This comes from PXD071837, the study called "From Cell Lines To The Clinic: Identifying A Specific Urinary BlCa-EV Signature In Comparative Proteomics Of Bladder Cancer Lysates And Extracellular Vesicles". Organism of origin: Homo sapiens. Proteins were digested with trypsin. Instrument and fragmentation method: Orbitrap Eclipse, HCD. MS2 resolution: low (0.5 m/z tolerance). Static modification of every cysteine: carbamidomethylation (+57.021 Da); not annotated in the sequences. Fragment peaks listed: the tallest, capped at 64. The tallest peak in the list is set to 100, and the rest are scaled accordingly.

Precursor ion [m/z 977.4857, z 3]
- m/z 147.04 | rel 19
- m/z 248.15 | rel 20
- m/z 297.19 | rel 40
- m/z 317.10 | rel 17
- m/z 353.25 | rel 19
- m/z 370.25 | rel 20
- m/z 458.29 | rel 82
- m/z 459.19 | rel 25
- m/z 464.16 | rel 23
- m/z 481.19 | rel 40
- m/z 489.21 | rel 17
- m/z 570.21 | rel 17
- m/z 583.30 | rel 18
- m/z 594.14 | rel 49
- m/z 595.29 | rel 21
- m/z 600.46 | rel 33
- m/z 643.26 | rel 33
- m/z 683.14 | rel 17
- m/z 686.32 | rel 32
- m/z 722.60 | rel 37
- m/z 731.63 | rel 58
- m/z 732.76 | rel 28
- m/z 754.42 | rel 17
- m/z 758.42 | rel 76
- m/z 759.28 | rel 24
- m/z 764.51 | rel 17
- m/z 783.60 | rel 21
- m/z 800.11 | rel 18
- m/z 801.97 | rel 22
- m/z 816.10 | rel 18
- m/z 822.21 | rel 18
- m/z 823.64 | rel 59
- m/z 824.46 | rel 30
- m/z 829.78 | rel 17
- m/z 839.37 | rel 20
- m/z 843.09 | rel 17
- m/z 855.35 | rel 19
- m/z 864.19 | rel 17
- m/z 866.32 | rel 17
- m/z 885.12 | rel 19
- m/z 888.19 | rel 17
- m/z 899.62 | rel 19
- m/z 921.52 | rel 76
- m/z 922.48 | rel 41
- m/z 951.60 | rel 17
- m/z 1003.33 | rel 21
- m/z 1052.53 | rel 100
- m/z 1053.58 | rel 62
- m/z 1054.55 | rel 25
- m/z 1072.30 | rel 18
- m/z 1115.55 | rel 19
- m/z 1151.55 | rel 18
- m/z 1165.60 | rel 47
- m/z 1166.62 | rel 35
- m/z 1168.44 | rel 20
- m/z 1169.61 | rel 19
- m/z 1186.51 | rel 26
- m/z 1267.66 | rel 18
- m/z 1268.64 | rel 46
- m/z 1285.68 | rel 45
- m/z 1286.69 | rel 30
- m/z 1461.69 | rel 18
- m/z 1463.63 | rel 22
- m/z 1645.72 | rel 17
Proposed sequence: MGQLGLGNQTDAVPSPAQIMYN[Deamidated]GQPITK
Probability correct: 0.98
PTMs: deamidation on N22
Molecular formula: C126H204N34O42S2
Precursor error: +1.3 ppm
Matched intensity: 57%
Backbone bonds with an ion: 14 of 27
Protein match: Protein RCC2 (RCC2, Q9P258)
Residues: 231-258
Interpreted peaks: y1 147.04, y2 248.15, b3 317.10, y4 458.29, y4 isotope 459.19, b6-NH3 or y10^2+ 583.30, b6 600.46, y6 643.26, y12^2+ or b14-H2O^2+ 683.14, y13^2+ 731.63, b8-NH3 754.42, y7 758.42, y7 isotope 759.28, y15^2+ 823.64, y16-H2O^2+ 864.19, y17-H2O^2+ or b9 899.62, y8 921.52, y8 isotope 922.48, y9 1052.53, y9 isotope 1053.58, b11 1115.55, y10 1165.60, y10 isotope 1166.62, b12 1186.51, b13-H2O 1267.66, b13-NH3 1268.64, b13 or b25^2+ 1285.68, y13 1461.69, y15 1645.72